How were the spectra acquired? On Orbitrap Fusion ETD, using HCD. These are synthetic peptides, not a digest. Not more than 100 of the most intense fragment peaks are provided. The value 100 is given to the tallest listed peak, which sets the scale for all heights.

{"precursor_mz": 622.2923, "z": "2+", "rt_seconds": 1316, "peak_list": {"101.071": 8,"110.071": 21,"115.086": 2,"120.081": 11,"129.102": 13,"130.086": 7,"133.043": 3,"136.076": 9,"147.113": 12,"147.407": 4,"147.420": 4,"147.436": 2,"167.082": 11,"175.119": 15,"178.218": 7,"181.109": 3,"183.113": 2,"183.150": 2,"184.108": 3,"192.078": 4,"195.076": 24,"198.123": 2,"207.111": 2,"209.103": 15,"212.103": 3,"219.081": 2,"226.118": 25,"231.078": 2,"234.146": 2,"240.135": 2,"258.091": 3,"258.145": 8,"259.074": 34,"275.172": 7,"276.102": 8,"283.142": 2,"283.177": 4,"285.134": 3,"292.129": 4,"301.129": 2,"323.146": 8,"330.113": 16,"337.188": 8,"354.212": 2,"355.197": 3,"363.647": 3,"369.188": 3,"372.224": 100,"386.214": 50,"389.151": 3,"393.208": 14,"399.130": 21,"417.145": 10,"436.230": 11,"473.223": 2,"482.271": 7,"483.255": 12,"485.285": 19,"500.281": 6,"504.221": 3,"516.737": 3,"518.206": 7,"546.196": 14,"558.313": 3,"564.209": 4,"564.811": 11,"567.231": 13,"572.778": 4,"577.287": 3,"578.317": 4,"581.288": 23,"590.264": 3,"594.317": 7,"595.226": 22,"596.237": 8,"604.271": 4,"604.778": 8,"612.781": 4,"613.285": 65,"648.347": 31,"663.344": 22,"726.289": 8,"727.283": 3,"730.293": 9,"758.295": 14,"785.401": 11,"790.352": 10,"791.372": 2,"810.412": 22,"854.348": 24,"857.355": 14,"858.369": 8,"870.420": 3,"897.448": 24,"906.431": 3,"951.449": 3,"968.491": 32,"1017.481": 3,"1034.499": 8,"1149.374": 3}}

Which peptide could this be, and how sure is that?
QM(ox)ASFYQPQK (99%)

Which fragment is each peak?
101.071 → a1+
120.081 → F immonium
129.102 → y1-H2O+
130.086 → y1-NH3+
136.076 → Y immonium
147.113 → y1+
198.123 → int(QP-CO)
212.103 → b2-CH4SO+
219.081 → int(M(ox)A)
226.118 → int(QP)
258.091 → b2-H2O+
258.145 → y2-NH3+
259.074 → b2-NH3+
275.172 → y2+
276.102 → b2+
283.142 → b3-CH4SO+
292.129 → int(YQ)
330.113 → b3-NH3+
354.212 → y3-H2O+
355.197 → y3-NH3+
372.224 → y3+
417.145 → b4-NH3+
482.271 → y4-H2O+
483.255 → y4-NH3+
500.281 → y4+
564.209 → b5-NH3+
613.285 → prec-H2O++
663.344 → y5+
726.289 → b6-H2O+
727.283 → b6-NH3+
810.412 → y6+
854.348 → b7-H2O+
897.448 → y7+
951.449 → y8-NH3+
968.491 → y8+

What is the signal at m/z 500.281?
At m/z 500.281 the ion is y4+, which denotes the last 4 residues (QPQK), charge 1+.